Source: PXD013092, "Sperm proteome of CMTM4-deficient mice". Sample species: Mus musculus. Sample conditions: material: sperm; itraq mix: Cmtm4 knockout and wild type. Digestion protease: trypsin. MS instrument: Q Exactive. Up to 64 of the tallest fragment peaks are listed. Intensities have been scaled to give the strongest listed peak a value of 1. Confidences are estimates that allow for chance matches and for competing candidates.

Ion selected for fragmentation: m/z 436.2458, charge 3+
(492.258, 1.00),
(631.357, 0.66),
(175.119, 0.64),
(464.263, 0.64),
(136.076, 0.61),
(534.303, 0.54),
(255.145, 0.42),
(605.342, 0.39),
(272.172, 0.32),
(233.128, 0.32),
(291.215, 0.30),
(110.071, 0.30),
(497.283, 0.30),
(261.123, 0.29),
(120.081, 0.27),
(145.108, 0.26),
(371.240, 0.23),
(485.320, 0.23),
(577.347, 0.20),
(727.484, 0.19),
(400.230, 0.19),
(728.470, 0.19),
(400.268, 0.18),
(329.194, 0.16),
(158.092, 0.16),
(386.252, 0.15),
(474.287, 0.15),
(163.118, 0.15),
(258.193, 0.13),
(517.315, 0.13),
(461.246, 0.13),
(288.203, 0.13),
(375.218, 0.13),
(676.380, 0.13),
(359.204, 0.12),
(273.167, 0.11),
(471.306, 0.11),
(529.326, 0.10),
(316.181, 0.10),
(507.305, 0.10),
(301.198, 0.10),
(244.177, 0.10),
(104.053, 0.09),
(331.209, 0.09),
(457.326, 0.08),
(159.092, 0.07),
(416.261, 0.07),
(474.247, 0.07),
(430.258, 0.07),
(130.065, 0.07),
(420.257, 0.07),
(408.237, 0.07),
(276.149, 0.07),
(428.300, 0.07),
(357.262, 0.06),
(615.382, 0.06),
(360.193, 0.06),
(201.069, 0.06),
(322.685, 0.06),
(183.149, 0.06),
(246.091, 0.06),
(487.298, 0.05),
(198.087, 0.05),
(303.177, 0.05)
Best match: [iTRAQ4plex]-PSYIAPYVPR - very high, 99%
Mods: an iTRAQ 4-plex tag on the N-terminus; Molecular formula: C60[13C]3H95N14[15N]O15; Monoisotopic mass: 1305.7203 Da; Mass error: -3.6 ppm; Matched intensity: 58%; Backbone bonds with an ion: 8 of 9; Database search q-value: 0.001; Protein: Alpha-N-acetylgalactosaminide alpha-2,6-sialyltransferase 2 (St6galnac2, C0J8I2); Location: 141-150; Organism: Mus musculus; Measured neutral mass: 1305.716 Da; Order taken from the database: P1-S2
Matched peaks: 175.119 y1+, 272.172 y2+, 371.240 y3+, 534.303 y4+, 631.357 y5+, 316.181 y5++, 329.194 b2+, 492.258 b3+, 605.342 b4+, 676.380 b5+, 158.092 y1-NH3+, 255.145 y2-NH3+, 474.247 b3-H2O+, 301.198 a2+, 464.263 a3+, 577.347 a4+, 233.128 internal PY-CO, 261.123 internal PY, 360.193 internal PYV, 136.076 immonium Y, 145.108 cleaved tag